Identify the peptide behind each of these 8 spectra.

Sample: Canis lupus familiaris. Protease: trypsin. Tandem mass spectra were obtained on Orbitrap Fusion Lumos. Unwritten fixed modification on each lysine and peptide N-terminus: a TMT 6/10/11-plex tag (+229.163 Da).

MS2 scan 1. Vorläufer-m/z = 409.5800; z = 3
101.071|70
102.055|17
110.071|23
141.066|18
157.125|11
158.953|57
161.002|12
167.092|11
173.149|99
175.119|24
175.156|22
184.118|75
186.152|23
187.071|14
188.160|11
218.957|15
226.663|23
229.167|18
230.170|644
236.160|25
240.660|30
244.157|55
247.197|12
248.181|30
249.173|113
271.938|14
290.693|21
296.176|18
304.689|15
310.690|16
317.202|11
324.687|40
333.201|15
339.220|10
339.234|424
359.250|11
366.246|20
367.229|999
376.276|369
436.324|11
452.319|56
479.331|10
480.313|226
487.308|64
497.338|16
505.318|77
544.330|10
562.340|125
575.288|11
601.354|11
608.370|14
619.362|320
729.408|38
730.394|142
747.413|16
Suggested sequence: HLQGGEK (very high, 99%)
Calculated mass: 1225.7185 Da
Measured neutral mass: 1225.718 Da
Interpreted peaks:
* 376.276 = y1
* 505.318 = y2
* 562.340 = y3
* 619.362 = y4
* 747.413 = y5
* 367.229 = b1
* 184.118 = b1++
* 480.313 = b2
* 240.660 = b2++
* 608.370 = b3
* 304.689 = b3++
* 333.201 = b4++
* 359.250 = y1-NH3
* 487.308 = y2-H2O
* 244.157 = y2-H2O++
* 544.330 = y3-H2O
* 601.354 = y4-H2O
* 729.408 = y5-H2O
* 730.394 = y5-NH3
* 296.176 = b3-NH3++
* 324.687 = b4-NH3++
* 339.234 = a1
* 452.319 = a2
* 187.071 = int(GE)
* 101.071 = immonium Q
* 102.055 = immonium E
* 110.071 = immonium H
* 230.170 = tag ion

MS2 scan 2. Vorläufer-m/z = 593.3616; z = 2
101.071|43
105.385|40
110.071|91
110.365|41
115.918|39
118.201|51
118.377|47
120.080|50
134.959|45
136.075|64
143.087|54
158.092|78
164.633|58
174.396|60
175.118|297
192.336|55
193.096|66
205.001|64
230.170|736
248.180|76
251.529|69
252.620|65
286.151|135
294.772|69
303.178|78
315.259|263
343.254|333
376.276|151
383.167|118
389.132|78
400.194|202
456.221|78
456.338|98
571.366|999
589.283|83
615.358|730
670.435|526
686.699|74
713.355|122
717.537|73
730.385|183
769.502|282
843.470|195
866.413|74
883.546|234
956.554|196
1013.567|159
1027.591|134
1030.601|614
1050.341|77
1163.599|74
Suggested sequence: LLDVVNQR (very high, 99%)
Calculated mass: 1184.7080 Da
Measured neutral mass: 1184.709 Da
Interpreted peaks:
* 175.118 = y1
* 303.178 = y2
* 615.358 = y5
* 730.385 = y6
* 843.470 = y7
* 343.254 = b1
* 456.338 = b2
* 571.366 = b3
* 670.435 = b4
* 769.502 = b5
* 883.546 = b6
* 158.092 = y1-NH3
* 286.151 = y2-NH3
* 400.194 = y3-NH3
* 713.355 = y6-NH3
* 315.259 = a1
* 101.071 = immonium Q
* 230.170 = tag ion

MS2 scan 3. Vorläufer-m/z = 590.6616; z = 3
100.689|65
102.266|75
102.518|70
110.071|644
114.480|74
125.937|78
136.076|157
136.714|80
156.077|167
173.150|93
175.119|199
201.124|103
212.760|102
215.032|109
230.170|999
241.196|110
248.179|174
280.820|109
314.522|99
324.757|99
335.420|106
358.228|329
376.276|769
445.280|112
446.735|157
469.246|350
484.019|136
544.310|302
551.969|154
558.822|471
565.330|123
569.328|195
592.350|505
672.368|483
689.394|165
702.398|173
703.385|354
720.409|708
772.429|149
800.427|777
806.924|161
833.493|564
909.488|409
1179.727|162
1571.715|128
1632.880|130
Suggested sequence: QWQQHIQSEK (very high, 99%)
Calculated mass: 1768.9626 Da
Measured neutral mass: 1768.963 Da
Interpreted peaks:
* 376.276 = y1
* 592.350 = y3
* 720.409 = y4
* 833.493 = y5
* 358.228 = b1
* 544.310 = b2
* 672.368 = b3
* 800.427 = b4
* 469.246 = b5++
* 702.398 = y4-H2O
* 703.385 = y4-NH3
* 772.429 = a4
* 110.071 = immonium H
* 230.170 = tag ion

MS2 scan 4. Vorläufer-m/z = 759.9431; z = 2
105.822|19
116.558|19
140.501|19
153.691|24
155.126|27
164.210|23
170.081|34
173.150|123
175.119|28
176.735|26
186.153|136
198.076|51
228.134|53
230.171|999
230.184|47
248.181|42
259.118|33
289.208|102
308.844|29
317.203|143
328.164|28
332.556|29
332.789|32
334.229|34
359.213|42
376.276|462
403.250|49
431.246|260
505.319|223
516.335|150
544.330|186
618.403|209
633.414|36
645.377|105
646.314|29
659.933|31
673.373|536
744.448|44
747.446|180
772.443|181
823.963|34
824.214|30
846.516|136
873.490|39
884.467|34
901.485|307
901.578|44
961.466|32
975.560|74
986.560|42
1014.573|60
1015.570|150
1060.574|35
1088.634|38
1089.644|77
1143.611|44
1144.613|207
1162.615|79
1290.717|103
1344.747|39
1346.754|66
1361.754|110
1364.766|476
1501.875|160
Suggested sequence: SNLEVEIEK (very high, 99%)
Calculated mass: 1517.8707 Da
Measured neutral mass: 1517.872 Da
Interpreted peaks:
* 376.276 = y1
* 505.319 = y2
* 618.403 = y3
* 747.446 = y4
* 846.516 = y5
* 975.560 = y6
* 1088.634 = y7
* 317.203 = b1
* 431.246 = b2
* 544.330 = b3
* 673.373 = b4
* 772.443 = b5
* 901.485 = b6
* 1014.573 = b7
* 1143.611 = b8
* 289.208 = a1
* 403.250 = a2
* 516.335 = a3
* 645.377 = a4
* 744.448 = a5
* 873.490 = a6
* 228.134 = int(NL)
* 230.171 = tag ion

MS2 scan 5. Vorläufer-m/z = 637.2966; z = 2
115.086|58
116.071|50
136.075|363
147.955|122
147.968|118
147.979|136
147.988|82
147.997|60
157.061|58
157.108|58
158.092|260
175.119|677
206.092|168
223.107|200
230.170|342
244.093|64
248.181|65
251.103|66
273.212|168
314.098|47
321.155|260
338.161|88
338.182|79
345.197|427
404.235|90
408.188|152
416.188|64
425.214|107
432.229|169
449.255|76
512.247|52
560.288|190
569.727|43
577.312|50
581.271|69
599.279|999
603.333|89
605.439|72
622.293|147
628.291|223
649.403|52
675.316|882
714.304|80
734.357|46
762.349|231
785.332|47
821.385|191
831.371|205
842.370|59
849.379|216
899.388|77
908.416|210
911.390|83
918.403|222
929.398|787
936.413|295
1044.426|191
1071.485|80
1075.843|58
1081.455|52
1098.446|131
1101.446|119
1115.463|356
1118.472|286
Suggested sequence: DSQDSSSYR (very high, 99%)
Calculated mass: 1272.5785 Da
Measured neutral mass: 1272.579 Da
Interpreted peaks:
* 175.119 = y1
* 338.182 = y2
* 425.214 = y3
* 512.247 = y4
* 599.279 = y5
* 714.304 = y6
* 842.370 = y7
* 929.398 = y8
* 345.197 = b1
* 432.229 = b2
* 560.288 = b3
* 675.316 = b4
* 762.349 = b5
* 849.379 = b6
* 936.413 = b7
* 157.108 = y1-H2O
* 158.092 = y1-NH3
* 321.155 = y2-NH3
* 408.188 = y3-NH3
* 581.271 = y5-H2O
* 911.390 = y8-H2O
* 831.371 = b6-H2O
* 918.403 = b7-H2O
* 1081.455 = b8-H2O
* 404.235 = a2
* 734.357 = a5
* 821.385 = a6
* 908.416 = a7
* 628.291 = prec-H2O++
* 223.107 = int(SY-CO)
* 244.093 = int(QD)
* 251.103 = int(SY)
* 136.075 = immonium Y
* 230.170 = tag ion

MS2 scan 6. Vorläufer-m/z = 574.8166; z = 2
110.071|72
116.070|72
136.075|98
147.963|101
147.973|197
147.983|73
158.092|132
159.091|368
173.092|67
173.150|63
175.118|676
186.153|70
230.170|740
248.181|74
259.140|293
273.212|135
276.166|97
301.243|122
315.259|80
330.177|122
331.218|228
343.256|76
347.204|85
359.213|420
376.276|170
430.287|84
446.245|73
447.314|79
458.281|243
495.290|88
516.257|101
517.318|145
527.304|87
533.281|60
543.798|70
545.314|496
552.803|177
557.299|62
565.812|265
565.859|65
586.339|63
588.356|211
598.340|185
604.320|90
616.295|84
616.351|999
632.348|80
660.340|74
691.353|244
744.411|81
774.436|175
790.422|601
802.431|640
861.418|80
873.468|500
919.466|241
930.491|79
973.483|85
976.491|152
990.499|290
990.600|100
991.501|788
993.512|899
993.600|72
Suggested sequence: EVSAWATR (very high, 99%)
Calculated mass: 1147.6189 Da
Measured neutral mass: 1147.619 Da
Interpreted peaks:
* 175.118 = y1
* 276.166 = y2
* 347.204 = y3
* 533.281 = y4
* 604.320 = y5
* 691.353 = y6
* 790.422 = y7
* 359.213 = b1
* 458.281 = b2
* 545.314 = b3
* 616.351 = b4
* 802.431 = b5
* 873.468 = b6
* 158.092 = y1-NH3
* 259.140 = y2-NH3
* 330.177 = y3-NH3
* 516.257 = y4-NH3
* 527.304 = b3-H2O
* 598.340 = b4-H2O
* 331.218 = a1
* 430.287 = a2
* 517.318 = a3
* 588.356 = a4
* 774.436 = a5
* 565.812 = prec-H2O++
* 173.092 = int(AT)
* 159.091 = immonium W
* 230.170 = tag ion

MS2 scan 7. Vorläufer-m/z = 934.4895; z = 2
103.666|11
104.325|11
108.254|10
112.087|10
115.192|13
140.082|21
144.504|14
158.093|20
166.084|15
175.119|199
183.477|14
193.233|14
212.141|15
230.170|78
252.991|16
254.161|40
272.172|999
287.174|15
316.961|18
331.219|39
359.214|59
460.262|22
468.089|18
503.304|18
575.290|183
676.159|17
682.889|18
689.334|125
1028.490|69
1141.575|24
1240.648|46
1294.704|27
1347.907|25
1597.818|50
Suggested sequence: ETDNPGGQLVLAGDPR (very high, 99%)
Calculated mass: 1866.9638 Da
Measured neutral mass: 1866.964 Da
Interpreted peaks:
* 175.119 = y1
* 272.172 = y2
* 359.214 = b1
* 460.262 = b2
* 575.290 = b3
* 689.334 = b4
* 1028.490 = b8
* 1141.575 = b9
* 1240.648 = b10
* 158.093 = y1-NH3
* 254.161 = y2-H2O
* 331.219 = a1
* 112.087 = immonium R-NH3
* 230.170 = tag ion

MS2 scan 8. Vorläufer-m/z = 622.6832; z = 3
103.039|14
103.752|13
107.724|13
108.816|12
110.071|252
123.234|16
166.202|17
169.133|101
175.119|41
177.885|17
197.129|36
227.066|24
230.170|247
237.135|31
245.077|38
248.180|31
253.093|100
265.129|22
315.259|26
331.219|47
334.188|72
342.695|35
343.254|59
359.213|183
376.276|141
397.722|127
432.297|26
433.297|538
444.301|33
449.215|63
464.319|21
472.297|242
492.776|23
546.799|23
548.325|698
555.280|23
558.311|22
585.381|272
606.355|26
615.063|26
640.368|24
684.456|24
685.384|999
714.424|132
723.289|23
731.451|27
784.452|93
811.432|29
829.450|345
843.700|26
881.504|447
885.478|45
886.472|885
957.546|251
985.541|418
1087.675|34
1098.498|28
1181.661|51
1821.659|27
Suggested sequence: EILEDGVPVHDGK (very high, 99%)
Calculated mass: 1865.0300 Da
Measured neutral mass: 1865.028 Da
Interpreted peaks:
* 376.276 = y1
* 433.297 = y2
* 548.325 = y3
* 685.384 = y4
* 784.452 = y5
* 881.504 = y6
* 359.213 = b1
* 472.297 = b2
* 585.381 = b3
* 714.424 = b4
* 829.450 = b5
* 886.472 = b6
* 985.541 = b7
* 1181.661 = b9
* 334.188 = y4-H2O++
* 331.219 = a1
* 444.301 = a2
* 957.546 = a7
* 169.133 = int(VP-CO)
* 197.129 = int(VP)
* 227.066 = int(ED-H2O)
* 237.135 = int(VH)
* 245.077 = int(ED)
* 253.093 = int(HD)
* 449.215 = int(PVHD)
* 110.071 = immonium H
* 230.170 = tag ion